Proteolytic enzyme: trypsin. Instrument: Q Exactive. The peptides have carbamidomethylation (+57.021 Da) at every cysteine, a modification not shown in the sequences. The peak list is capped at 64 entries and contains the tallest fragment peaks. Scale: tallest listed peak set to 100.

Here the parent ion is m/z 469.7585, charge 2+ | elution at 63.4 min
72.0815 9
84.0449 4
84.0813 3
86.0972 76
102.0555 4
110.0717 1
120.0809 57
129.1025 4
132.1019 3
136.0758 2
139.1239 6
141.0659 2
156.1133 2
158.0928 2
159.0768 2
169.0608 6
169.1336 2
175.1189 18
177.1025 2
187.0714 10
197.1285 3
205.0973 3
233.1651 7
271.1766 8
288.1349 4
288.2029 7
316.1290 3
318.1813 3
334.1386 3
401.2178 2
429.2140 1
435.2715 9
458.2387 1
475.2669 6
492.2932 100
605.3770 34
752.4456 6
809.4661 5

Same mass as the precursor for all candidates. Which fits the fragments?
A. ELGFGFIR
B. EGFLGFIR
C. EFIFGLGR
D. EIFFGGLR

B, namely EGFLGFIR.

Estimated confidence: 99%
Assignments:
175.1189	y1
288.2029	y2
435.2715	y3
492.2932	y4
605.3770	y5
752.4456	y6
809.4661	y7
187.0714	b2
334.1386	b3
158.0928	y1-NH3
271.1766	y2-NH3
475.2669	y4-NH3
169.0608	b2-H2O
316.1290	b3-H2O
429.2140	b4-H2O
102.0555	a1
159.0768	a2
177.1025	GF-CO internal
205.0973	GF internal
318.1813	GFL internal
84.0449	imm E-H2O
86.0972	imm L/I
120.0809	imm F